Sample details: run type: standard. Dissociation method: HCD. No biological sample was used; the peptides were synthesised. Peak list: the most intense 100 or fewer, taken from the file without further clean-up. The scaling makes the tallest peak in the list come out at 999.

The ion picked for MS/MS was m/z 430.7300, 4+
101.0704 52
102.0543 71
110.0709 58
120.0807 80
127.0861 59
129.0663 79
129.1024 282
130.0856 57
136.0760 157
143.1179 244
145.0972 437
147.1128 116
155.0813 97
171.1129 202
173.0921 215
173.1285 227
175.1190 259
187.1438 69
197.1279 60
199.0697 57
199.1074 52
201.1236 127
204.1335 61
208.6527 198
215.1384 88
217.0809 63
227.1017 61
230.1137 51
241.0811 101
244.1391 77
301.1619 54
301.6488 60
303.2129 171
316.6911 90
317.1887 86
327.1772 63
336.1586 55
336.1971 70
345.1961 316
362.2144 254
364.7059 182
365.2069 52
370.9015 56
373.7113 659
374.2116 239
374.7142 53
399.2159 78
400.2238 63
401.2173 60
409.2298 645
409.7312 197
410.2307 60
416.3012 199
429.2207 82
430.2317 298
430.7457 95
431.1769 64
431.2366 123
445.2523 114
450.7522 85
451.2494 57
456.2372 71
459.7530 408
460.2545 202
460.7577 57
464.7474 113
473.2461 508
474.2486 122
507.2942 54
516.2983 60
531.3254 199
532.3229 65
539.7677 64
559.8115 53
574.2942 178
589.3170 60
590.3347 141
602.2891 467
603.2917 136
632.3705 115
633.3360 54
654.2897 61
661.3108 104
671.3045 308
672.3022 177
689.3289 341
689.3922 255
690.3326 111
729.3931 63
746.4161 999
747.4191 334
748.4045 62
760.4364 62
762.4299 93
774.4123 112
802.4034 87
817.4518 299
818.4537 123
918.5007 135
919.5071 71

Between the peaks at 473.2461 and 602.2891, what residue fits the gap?
The observed gap, 129.0430, agrees with the residue mass of glutamate (E), 129.0426.

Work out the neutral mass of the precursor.
1718.891 Da [(m/z − 1.00728) × 4].

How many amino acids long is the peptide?
16 amino acid residues.

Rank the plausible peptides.
RSTQESLTAGGTDLKR
ID confidence: secure, 99%

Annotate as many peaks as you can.
175.1190: y1
303.2129: y2
416.3012: y3
208.6527: y3 2+
531.3254: y4
632.3705: y5
316.6911: y5 2+
689.3922: y6
345.1961: y6 2+
746.4161: y7
373.7113: y7 2+
817.4518: y8
409.2298: y8 2+
918.5007: y9
459.7530: y9 2+
516.2983: y10 2+
559.8115: y11 2+
244.1391: b2
473.2461: b4
602.2891: b5
301.6488: b5 2+
802.4034: b7
336.1971: y6-H2O 2+
729.3931: y7-NH3
364.7059: y7-H2O 2+
450.7522: y9-H2O 2+
507.2942: y10-H2O 2+
327.1772: b3-H2O
671.3045: b6-H2O
336.1586: b6-H2O 2+
445.2523: a4
574.2942: a5
774.4123: a7
129.0663: internal AG
145.0972: internal TA-CO
155.0813: internal TA-H2O
173.0921: internal TA
173.1285: internal SL-CO
187.1438: internal LT-CO
197.1279: internal LT-H2O
199.0697: internal ES-H2O
201.1236: internal SL
215.1384: internal LT
217.0809: internal ES
230.1137: internal TQ
101.0704: Imm-Q
102.0543: Imm-E
365.2069: y7-H2O 2+ isotope
374.2116: y7 2+ isotope
374.7142: y7 2+ 2nd isotope
409.7312: y8 2+ isotope
410.2307: y8 2+ 2nd isotope
451.2494: y9-H2O 2+ isotope
460.2545: y9 2+ isotope
460.7577: y9 2+ 2nd isotope
474.2486: b4 isotope
603.2917: b5 isotope
672.3022: b6-H2O isotope
747.4191: y7 isotope
818.4537: y8 isotope
919.5071: y9 isotope

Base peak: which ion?
Peak at m/z 746.4161, assigned y7: the last 7 residues (GGTDLKR), charge 1+.

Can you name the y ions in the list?
y1, y2, y3, y4, y5, y6, y7, y8, y9, y10 and y11.

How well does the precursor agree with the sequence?
The error is -0.1 ppm relative to the theoretical m/z of 430.7301.